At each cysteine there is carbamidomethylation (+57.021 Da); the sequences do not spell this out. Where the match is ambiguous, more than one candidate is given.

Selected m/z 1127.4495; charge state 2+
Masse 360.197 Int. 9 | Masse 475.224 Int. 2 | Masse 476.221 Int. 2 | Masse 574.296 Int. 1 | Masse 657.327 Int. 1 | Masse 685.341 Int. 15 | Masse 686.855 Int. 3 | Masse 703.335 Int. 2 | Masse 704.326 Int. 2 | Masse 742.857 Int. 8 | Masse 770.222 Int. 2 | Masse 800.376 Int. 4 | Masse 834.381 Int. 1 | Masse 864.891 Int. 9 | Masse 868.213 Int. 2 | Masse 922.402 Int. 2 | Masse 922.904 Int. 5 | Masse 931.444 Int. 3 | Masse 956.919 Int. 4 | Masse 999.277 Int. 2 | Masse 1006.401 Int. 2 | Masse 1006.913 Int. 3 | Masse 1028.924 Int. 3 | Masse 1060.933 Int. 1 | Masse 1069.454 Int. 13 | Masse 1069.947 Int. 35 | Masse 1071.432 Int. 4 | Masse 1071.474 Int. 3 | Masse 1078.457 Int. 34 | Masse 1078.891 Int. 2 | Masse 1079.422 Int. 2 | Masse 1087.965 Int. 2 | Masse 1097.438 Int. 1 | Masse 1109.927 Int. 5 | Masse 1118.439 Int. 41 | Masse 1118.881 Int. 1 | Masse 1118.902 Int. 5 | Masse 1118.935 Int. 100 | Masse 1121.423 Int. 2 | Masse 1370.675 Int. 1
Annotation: {"360.197": "y_3", "475.224": "y_4", "574.296": "y_5", "703.335": "y_6", "931.444": "y_8", "685.341": "y_12++", "742.857": "y_13++", "800.376": "y_14++", "864.891": "y_15++", "922.402": "y_16++", "956.919": "y_17-H3PO4++", "1078.457": "prec-H3PO4++", "1118.439": "prec-H2O++", "1118.935": "prec-NH3++"}
First choice: QDS(+79.97)DEDDGPQRVEEVDQGR - very strong
Mods: phosphorylation on S3
Molecular formula: C84H133N28O43P
Error: +1.1 ppm
Intensity explained: 69%
Cleavages seen: 10 of 18
Source protein: Tight junction protein ZO-3 (TJP3, O95049)
Protein positions: 110-128
Organism: Homo sapiens

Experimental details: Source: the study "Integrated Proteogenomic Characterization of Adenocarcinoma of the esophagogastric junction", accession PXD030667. Sampled organism(s): Homo sapiens. Protease: trypsin. Instrument of acquisition: autoflex.